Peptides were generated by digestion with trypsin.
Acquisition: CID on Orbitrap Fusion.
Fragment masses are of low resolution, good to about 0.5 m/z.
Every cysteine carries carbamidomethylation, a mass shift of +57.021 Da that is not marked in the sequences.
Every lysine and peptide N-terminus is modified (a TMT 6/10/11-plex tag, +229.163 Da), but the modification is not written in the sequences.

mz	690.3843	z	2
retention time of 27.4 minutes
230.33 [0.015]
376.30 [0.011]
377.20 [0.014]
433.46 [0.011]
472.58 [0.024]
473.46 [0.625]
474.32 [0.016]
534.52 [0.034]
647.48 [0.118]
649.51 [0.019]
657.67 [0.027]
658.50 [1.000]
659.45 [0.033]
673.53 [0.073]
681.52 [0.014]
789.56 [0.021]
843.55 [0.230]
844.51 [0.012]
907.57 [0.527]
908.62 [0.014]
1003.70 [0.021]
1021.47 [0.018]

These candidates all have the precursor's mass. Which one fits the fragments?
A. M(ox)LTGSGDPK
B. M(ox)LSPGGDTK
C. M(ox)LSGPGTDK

The peptide is M(ox)LTGSGDPK (A).

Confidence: 0.99
Peaks accounted for:
y2: 473.46
y6: 789.56
y8: 1003.70
b7: 907.57
b2-H2O: 472.58
y2 M+1: 474.32
b7 M+1: 908.62